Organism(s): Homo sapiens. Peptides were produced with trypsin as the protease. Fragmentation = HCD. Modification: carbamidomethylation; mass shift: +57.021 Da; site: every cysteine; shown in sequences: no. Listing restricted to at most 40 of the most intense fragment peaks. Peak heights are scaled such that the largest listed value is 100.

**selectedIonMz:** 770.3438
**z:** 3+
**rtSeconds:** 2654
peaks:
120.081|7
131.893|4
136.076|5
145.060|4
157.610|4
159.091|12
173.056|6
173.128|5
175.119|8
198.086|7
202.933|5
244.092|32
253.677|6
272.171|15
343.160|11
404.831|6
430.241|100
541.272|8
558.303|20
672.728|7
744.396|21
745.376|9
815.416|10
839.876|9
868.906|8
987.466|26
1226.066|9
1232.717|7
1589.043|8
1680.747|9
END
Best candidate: DGAVQNSFSEQSAGDAWQPTGR picked at isotope +1
Posterior probability: 0.90
Formula: C96H142N30O37 | Theoretical neutral mass: 2307.0152 Da | Intensity explained: 63% | Backbone bonds with an ion: 8 of 21 | Protein: Zinc finger and BTB domain-containing protein 46 (ZBTB46, Q86UZ6) | Residues: 248-269 | Measured neutral mass: 2308.010 Da (M+1 peak) | Order not fixed by the main ion series: D1-G2, Q5-A13, G14-D15, A16-W17, P19-G21
What each peak is:
- 120.08: F immonium
- 145.06: a2
- 159.09: W immonium
- 173.06: b2
- 175.12: y1
- 244.09: b3
- 343.16: b4
- 430.24: y4
- 541.27: y5-17
- 558.30: y5
- 815.42: y7
- 987.47: y9